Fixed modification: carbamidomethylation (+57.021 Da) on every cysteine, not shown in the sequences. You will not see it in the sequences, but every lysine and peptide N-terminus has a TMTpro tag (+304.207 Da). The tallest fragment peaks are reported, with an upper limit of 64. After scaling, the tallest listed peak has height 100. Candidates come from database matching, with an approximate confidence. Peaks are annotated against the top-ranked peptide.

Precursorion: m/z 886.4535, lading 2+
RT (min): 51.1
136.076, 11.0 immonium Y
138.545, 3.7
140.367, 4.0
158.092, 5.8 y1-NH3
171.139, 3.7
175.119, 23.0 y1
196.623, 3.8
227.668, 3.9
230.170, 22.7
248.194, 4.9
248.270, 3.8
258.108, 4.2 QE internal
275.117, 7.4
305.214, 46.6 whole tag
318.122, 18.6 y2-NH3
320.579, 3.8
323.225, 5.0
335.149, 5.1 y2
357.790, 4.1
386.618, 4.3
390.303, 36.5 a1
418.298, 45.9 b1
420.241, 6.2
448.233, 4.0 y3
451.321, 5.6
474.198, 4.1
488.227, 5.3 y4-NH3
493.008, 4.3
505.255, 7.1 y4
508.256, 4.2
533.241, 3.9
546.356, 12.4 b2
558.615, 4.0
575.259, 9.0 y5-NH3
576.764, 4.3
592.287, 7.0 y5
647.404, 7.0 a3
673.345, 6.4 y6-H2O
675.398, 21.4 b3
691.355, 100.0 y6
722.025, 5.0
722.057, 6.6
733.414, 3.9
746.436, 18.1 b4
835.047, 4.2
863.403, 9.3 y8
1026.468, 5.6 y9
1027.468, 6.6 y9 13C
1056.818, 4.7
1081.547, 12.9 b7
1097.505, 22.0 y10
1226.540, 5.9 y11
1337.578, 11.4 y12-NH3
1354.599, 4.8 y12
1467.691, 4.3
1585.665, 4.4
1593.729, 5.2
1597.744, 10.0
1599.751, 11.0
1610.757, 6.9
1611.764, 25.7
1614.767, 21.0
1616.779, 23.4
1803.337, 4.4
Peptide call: IQEAYGDVSGLCR
How sure: 99%
PTMs: only the fixed ones
Calculated monoisotopic mass: 1770.8895 Da
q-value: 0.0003
From protein: Plasma membrane calcium-transporting ATPase 3 (Atp2b3, Q64568)

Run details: Taxon: Rattus norvegicus. Sample details: material: whole brain. The protein sample was treated with trypsin for digestion. The mass spectrometer used was Orbitrap Fusion, with HCD as the fragmentation method.